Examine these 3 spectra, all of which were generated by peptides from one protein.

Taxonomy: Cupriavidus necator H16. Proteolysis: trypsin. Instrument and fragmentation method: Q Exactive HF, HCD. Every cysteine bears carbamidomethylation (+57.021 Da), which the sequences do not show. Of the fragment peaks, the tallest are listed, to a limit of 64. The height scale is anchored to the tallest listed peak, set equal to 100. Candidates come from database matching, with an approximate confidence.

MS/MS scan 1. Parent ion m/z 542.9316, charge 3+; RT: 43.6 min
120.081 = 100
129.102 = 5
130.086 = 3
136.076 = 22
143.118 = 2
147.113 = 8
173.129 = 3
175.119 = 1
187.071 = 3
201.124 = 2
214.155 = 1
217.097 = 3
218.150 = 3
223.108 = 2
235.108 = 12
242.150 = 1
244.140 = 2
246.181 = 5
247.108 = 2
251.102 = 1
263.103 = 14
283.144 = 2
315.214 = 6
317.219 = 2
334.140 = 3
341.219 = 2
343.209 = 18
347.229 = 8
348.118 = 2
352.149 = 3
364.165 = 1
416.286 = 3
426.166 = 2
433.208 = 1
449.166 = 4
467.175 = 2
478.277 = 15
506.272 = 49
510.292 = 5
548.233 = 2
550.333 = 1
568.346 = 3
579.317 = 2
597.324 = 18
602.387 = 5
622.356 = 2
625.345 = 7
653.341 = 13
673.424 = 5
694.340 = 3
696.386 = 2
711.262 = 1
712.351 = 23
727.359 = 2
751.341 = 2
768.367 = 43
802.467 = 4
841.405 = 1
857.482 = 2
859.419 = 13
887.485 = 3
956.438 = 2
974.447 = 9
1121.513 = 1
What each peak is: 120.081 is imm F, 129.102 is y1-H2O, 130.086 is y1-NH3, 136.076 is imm Y, 147.113 is y1, 173.129 is internal-TV-CO, 201.124 is internal-TV, 223.108 is internal-SY-CO, 235.108 is internal-FD-CO, 244.140 is b2, 246.181 is y2, 251.102 is internal-SY, 263.103 is internal-FD, 315.214 is a3, 334.140 is internal-SYT-H2O, 343.209 is b3, 347.229 is y3, 352.149 is internal-SYT, 426.166 is internal-YFD, 467.175 is internal-DSYT, 478.277 is a4, 506.272 is b4, 510.292 is y4, 579.317 is y5-H2O, 597.324 is y5, 625.345 is a5, 653.341 is b5, 694.340 is y6-H2O, 712.351 is y6, 751.341 is b6-NH3, 768.367 is b6, 841.405 is y7-H2O, 859.419 is y7, 956.438 is y8-H2O, 974.447 is y8, 1121.513 is y9
Candidates, best first:
#1 RSVYFDFDSYTVK | high
Likely co-fragmented peptide: QIVLNAGEEASVVVAK [z=3] - 218.150 is y2, 242.150 is b2, 317.219 is y3, 341.219 is b3, 416.286 is y4, 568.346 is b5, 602.387 is y6, 673.424 is y7, 802.467 is y8

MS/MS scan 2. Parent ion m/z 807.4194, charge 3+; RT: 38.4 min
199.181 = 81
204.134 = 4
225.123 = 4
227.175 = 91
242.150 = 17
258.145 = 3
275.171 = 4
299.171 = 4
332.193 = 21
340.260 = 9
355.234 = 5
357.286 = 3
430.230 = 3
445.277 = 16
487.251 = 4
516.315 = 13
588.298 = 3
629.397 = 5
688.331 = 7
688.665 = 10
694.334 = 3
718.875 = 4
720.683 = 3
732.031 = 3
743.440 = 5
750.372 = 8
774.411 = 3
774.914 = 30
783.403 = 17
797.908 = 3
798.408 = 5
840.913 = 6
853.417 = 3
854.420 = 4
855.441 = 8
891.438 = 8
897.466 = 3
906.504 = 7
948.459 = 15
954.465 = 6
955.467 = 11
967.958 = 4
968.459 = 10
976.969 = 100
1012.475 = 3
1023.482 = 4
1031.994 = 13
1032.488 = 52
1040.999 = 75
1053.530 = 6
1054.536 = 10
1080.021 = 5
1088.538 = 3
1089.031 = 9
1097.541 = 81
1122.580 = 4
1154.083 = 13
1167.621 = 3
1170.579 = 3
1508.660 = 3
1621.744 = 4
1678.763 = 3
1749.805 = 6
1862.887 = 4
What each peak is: 199.181 is a2, 227.175 is b2, 242.150 is internal-IQ, 258.145 is y2-NH3, 275.171 is y2, 299.171 is internal-IQG, 332.193 is y3, 340.260 is b3, 355.234 is internal-LIQ, 445.277 is y4, 516.315 is y5, 629.397 is y6, 694.334 is y19 3+, 718.875 is y13 2+, 732.031 is y20 3+, 743.440 is y7, 783.403 is y14 2+, 840.913 is y15 2+, 891.438 is y16 2+, 906.504 is y8, 948.459 is y17 2+, 967.958 is y18-H2O 2+, 968.459 is y18-NH3 2+, 976.969 is y18 2+, 1031.994 is y19-H2O 2+, 1032.488 is y19-NH3 2+, 1040.999 is y19 2+, 1088.538 is y20-H2O 2+, 1089.031 is y20-NH3 2+, 1097.541 is y20 2+, 1122.580 is y10, 1154.083 is y21 2+
Candidates, best first:
#1 ILIQGNTDERGTSEYNLALGQK | high

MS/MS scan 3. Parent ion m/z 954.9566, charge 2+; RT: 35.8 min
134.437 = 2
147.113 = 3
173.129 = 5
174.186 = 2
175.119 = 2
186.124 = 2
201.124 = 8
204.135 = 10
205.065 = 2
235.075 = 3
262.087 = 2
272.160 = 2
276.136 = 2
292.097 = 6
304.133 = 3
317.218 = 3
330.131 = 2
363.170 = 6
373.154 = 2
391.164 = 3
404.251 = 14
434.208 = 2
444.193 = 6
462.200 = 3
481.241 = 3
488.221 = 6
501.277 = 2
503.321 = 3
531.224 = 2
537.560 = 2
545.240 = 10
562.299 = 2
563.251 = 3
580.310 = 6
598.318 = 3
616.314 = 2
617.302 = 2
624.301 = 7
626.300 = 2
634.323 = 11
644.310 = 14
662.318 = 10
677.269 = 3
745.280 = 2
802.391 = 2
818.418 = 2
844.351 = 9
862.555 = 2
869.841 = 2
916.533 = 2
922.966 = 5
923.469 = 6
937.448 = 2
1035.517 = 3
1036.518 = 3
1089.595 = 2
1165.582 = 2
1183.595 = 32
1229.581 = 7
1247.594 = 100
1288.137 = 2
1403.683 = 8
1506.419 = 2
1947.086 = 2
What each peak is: 147.113 is y1, 173.129 is a2, 186.124 is y2-H2O, 201.124 is b2, 204.135 is y2, 205.065 is internal-M[+15.9949]G, 235.075 is internal-SM[+15.9949], 272.160 is b3, 292.097 is internal-SM[+15.9949]G, 304.133 is internal-M[+15.9949]GV, 317.218 is y3, 391.164 is internal-SM[+15.9949]GV, 404.251 is y4, 481.241 is y9-NH3 2+, 488.221 is b5-H2O, 503.321 is y5, 545.240 is b6-H2O, 563.251 is b6, 598.318 is b7-CH4SO, 624.301 is y12 2+, 634.323 is a7, 644.310 is b7-H2O, 662.318 is b7, 1035.517 is y10, 1036.518 is y10 isotope, 1183.595 is y12-CH4SO, 1229.581 is y12-H2O, 1247.594 is y12, 1403.683 is y14
Candidates, best first:
#1 SLASM[+15.9949]GVPDGQM[+15.9949]EAVSLGK | high

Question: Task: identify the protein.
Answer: Peptidoglycan-associated lipoprotein (opcL, Q0K7W6).

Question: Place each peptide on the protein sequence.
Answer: RSVYFDFDSYTVK (64-76), ILIQGNTDERGTSEYNLALGQK (98-119), SLASMGVPDGQMEAVSLGK (127-145).

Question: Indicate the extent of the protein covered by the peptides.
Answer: A total of 54 of 168 residues (32%).